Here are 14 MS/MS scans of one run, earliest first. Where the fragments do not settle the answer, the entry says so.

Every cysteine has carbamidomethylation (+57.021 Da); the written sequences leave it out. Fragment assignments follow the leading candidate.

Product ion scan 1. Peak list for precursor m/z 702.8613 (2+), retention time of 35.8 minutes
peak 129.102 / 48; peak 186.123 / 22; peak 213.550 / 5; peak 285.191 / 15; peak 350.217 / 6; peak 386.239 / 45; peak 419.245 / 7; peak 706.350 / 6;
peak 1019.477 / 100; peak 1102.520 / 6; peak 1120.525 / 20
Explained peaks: 1019.48 is y9, 129.10 is a2, 386.24 is b4, 186.12 is internal GK, 1120.53 is y10, 285.19 is b3, 419.25 is y3, 1102.52 is y10-H2O, 706.35 is y6
Best match: VGKTPSETADLMR, probability 0.90
Elemental formula: C58H101N17O21S; Calculated monoisotopic mass: 1403.7079 Da; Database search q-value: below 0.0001; Residues the ladder does not order: V1-K3, P5-E7, T8-D10, L11-R13

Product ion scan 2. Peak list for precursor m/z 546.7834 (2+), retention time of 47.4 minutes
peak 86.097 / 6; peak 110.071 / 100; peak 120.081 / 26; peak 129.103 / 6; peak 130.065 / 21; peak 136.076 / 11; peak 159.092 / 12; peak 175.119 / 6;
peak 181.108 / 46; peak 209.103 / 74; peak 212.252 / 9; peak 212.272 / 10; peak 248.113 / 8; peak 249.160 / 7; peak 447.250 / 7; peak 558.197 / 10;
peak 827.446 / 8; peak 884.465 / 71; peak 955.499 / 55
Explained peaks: 110.07 is imm(H), 209.10 is b2, 884.47 is y8, 955.50 is y9, 181.11 is a2, 120.08 is imm(F), 136.08 is imm(Y), 248.11 is b3-H2O, 827.45 is y7, 175.12 is y1, 86.10 is imm(L/I)
Best match: HAGFAYTLGR, probability 0.90
Elemental formula: C50H73N15O13; Calculated monoisotopic mass: 1091.5512 Da; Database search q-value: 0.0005; Residues the ladder does not order: F4-G9

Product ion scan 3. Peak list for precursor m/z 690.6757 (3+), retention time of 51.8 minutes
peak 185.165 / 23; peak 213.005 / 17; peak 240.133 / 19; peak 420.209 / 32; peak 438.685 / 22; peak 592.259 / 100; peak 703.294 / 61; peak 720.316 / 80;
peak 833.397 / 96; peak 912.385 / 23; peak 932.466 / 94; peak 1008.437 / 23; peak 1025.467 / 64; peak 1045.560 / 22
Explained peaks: 592.26 is y6, 833.40 is y8, 932.47 is y9, 720.32 is y7, 1025.47 is b10, 703.29 is y7-NH3, 420.21 is y4, 912.39 is b9, 1008.44 is b10-NH3, 1045.56 is y10
Best match: QHGGETNTSLIVLQGDGSEK, probability 0.90
Elemental formula: C85H140N26O34; Calculated monoisotopic mass: 2069.0025 Da; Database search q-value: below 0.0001; Residues the ladder does not order: Q1-S9, G15-D16, G17-K20

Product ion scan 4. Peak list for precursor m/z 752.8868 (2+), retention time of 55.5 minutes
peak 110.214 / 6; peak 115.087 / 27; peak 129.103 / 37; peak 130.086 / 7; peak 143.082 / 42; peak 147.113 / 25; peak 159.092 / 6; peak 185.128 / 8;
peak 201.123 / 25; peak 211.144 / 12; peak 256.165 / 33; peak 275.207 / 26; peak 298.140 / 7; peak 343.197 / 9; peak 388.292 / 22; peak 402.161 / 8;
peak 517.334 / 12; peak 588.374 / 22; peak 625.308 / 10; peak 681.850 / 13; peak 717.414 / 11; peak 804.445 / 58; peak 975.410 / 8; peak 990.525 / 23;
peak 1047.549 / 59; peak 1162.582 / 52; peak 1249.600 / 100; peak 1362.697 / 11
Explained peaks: 1249.60 is y11, 1047.55 is b10, 143.08 is b2, 256.17 is b3, 115.09 is a2, 681.85 is y12²⁺, 1362.70 is y12, 625.31 is y11²⁺, 185.13 is internal AI
Best match: AAIEEAFTLTADPR, probability 0.60

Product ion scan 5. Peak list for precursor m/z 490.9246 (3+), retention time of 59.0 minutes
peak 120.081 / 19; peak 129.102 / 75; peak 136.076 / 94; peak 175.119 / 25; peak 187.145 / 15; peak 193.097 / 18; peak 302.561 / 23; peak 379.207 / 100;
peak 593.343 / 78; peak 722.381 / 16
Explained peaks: 379.21 is y3, 136.08 is imm(Y), 593.34 is y5, 175.12 is y1, 120.08 is imm(F), 722.38 is y6
Best match: AKEVGYTETIFGR, probability 0.90
Elemental formula: C66H103N17O21; Calculated monoisotopic mass: 1469.7514 Da; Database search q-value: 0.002; Residues the ladder does not order: A1-T7, T9-I10, F11-G12

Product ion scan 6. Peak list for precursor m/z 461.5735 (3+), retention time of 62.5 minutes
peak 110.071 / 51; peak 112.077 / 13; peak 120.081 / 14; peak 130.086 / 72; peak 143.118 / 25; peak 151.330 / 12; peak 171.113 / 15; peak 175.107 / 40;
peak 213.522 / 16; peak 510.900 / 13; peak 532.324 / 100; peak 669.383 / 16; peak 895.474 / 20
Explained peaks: 532.32 is y4, 110.07 is imm(H), 175.11 is a2, 143.12 is internal GL-CO, 895.47 is y7, 669.38 is y5, 171.11 is internal GL, 120.08 is imm(F)
Best match: TTGLDPEHPLFR, probability 0.90
Elemental formula: C62H95N17O19; Calculated monoisotopic mass: 1381.6990 Da; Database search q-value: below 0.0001; Residues the ladder does not order: T1-D5, P6-E7, P9-R12

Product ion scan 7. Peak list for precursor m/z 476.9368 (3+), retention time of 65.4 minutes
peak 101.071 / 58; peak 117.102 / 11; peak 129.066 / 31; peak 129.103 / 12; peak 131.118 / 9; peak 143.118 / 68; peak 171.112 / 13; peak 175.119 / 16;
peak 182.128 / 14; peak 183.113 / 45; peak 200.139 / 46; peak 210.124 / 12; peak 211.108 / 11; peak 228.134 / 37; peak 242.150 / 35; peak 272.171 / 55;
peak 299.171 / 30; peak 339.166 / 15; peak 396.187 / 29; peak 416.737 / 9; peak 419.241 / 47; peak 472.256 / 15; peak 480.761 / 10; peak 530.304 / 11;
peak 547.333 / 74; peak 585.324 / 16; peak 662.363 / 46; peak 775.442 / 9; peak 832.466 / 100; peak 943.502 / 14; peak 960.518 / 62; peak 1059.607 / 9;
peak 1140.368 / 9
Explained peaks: 832.47 is y7, 547.33 is y4, 143.12 is internal GI-CO, 960.52 is y8, 101.07 is a2, 272.17 is y2, 419.24 is y3, 662.36 is y5, 200.14 is internal QV-CO, 228.13 is internal QV, 242.15 is b3, 129.07 is b2, 299.17 is internal GIQ, 585.32 is y10-H2O²⁺, 175.12 is y1, 472.26 is y8-NH3²⁺, 943.50 is y8-NH3, 171.11 is internal GI, 210.12 is y3²⁺, 530.30 is y9²⁺, 480.76 is y8²⁺, 775.44 is y6, 416.74 is y7²⁺
Best match: AGIQVQGLDKFPR, probability 0.99
Elemental formula: C64H105N19O18; Calculated monoisotopic mass: 1427.7885 Da; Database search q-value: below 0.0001; Residues the ladder does not order: A1-G2

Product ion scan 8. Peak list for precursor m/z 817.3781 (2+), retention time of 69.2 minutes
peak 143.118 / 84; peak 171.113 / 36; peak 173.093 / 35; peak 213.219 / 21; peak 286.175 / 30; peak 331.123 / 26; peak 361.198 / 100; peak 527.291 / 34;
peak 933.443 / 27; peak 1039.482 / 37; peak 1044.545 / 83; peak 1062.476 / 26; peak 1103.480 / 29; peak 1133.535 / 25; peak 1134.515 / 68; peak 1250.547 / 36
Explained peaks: 361.20 is y2, 143.12 is a2, 1039.48 is b11-H2O, 171.11 is b2, 286.18 is internal ALT, 933.44 is y8, 331.12 is internal SDQ, 1062.48 is y9, 1133.54 is y10
Best match: AVSDQAEDGALTDWR, probability 0.90
Elemental formula: C68H104N20O27; Calculated monoisotopic mass: 1632.7380 Da; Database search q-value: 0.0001; Residues the ladder does not order: A1-V2, S3-Q5, D8-D13, W14-R15

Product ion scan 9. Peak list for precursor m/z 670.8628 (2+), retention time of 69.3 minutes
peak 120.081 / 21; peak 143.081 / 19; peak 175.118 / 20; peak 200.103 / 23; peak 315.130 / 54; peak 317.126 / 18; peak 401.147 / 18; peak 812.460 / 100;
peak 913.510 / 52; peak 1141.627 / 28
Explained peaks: 812.46 is y7, 315.13 is b3, 913.51 is y8, 1141.63 is y10, 200.10 is b2, 175.12 is y1
Best match: AQDLTPGQLLER, probability 0.90
Elemental formula: C57H97N17O20; Calculated monoisotopic mass: 1339.7096 Da; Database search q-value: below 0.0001; Residues the ladder does not order: A1-Q2, P6-E11

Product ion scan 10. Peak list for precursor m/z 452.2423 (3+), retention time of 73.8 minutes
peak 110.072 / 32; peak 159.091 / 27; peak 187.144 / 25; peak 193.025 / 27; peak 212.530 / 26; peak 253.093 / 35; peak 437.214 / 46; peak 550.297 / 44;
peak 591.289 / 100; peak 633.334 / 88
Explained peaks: 591.29 is y6, 633.33 is b6-H2O, 437.21 is b4, 550.30 is b5, 253.09 is b2, 110.07 is imm(H), 159.09 is imm(W)
Best match: HDIALTLGSGWGK, probability 0.90
Elemental formula: C61H95N17O18; Calculated monoisotopic mass: 1353.7041 Da; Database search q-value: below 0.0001; Residues the ladder does not order: H1-D2, I3-A4, T6-L7, G8-K13

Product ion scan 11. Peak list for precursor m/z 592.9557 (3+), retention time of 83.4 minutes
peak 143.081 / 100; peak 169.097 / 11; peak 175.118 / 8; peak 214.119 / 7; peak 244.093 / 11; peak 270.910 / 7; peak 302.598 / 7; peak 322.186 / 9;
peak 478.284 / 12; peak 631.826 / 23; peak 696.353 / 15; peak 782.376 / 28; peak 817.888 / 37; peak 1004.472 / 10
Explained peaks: 143.08 is b2, 817.89 is y15²⁺, 782.38 is y14²⁺, 631.83 is y11²⁺, 696.35 is y12²⁺, 478.28 is y3, 244.09 is internal AGD, 1004.47 is y8-NH3, 322.19 is y2, 175.12 is y1, 214.12 is b3
Best match: AAAGDEGAIADLEDRFR, probability 0.90
Elemental formula: C74H117N23O28; Calculated monoisotopic mass: 1775.8438 Da; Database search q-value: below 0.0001; Residues the ladder does not order: G4-D5, G7-D14

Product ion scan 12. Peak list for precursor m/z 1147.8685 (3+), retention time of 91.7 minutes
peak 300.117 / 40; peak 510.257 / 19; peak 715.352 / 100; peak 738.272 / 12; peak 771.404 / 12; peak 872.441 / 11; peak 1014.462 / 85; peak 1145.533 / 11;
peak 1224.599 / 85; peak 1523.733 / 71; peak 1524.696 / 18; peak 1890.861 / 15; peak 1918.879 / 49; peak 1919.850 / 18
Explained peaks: 715.35 is y6, 1014.46 is y9, 1224.60 is y11, 1523.73 is y14, 1918.88 is b18, 300.12 is internal PSD, 510.26 is internal PSDPL, 771.40 is b7, 872.44 is b8
Best match: VRGDTIETSWQDSEVSGAPSDPLPSDPEWAGR, probability 0.60

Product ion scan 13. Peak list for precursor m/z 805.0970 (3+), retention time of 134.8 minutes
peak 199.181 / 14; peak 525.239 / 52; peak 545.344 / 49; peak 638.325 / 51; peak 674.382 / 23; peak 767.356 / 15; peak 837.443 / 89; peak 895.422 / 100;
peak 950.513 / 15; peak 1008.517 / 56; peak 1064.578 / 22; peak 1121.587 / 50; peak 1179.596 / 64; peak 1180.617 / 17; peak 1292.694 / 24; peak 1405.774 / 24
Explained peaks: 895.42 is b9, 837.44 is y7, 1179.60 is y10, 1008.52 is b10, 525.24 is b6, 638.33 is b7, 1121.59 is b11, 545.34 is y5, 1292.69 is y11, 1405.77 is y12, 674.38 is y6, 1064.58 is y9, 950.51 is y8, 767.36 is b8
Best match: HTSGAALEQILIDNIYEGLVTR, probability 0.99
Elemental formula: C106H173N29O35; Calculated monoisotopic mass: 2412.2649 Da; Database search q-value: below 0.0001; Residues the ladder does not order: H1-A6, G18-R22

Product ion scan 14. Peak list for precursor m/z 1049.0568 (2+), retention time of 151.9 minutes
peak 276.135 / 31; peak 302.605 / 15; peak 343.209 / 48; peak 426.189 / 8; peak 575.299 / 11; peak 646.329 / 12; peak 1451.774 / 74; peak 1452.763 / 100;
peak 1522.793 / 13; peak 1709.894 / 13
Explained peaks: 1451.77 is y13, 343.21 is y3, 276.14 is b3, 646.33 is b6, 575.30 is b5
Best match: AGFIWAPEILDIIEADPAR, probability 0.60

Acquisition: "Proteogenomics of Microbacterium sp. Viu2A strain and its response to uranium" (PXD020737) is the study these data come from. The sample comes from Microbacterium sp. Sample details: strain: Viu2A. Peptides were produced with trypsin as the protease. These spectra were measured on Q Exactive HF.